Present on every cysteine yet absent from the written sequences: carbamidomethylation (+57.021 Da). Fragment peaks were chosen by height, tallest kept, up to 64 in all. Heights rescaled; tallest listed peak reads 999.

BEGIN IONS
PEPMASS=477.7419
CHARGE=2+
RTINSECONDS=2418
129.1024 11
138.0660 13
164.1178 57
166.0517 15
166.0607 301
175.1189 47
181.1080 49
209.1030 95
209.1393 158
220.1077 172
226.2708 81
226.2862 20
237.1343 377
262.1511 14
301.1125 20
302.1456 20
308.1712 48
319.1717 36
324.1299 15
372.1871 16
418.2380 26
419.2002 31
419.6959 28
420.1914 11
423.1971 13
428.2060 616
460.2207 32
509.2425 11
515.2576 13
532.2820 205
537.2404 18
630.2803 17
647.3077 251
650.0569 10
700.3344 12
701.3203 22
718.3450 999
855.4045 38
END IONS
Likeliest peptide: VHADNVGSR, 0.99
Chemical formula: C38H63N15O14 | Mass error: +1.4 ppm | Bonds covered: 8 of 8 | From protein: 60S acidic ribosomal protein P0 (CHLRE_12g520500v5, A8J5Z0) | Position in protein: 31-39 | Taxon: Chlamydomonas reinhardtii | Cleavage: one end was not made by the enzyme | Order not fixed by the main ion series: none
Assigned peaks: y1 (175.1189) | HA-CO internal (181.1080) | HA internal (209.1030) | a2 (209.1393) | b2 (237.1343) | y2 (262.1511) | ADN internal (301.1125) | y3-NH3 (302.1456) | b3 (308.1712) | y3 (319.1717) | HAD internal (324.1299) | y4 (418.2380) | y8-H2O^2 (419.2002) | y8-NH3^2 (419.6959) | b4 (423.1971) | y8^2 (428.2060) | a5 (509.2425) | y5-NH3 (515.2576) | y5 (532.2820) | b5 (537.2404) | y6-NH3 (630.2803) | y6 (647.3077) | y7-H2O (700.3344) | y7-NH3 (701.3203) | y7 (718.3450) | y8 (855.4045)

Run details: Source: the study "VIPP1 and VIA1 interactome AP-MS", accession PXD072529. Species listed for the study: Synechocystis sp. PCC 6803 and Chlamydomonas reinhardtii. Sample details: extract: co-immunoprecipitation eluate, in-gel trypsin digest. Enzymatic digestion was performed using trypsin. Peptides were fragmented with HCD.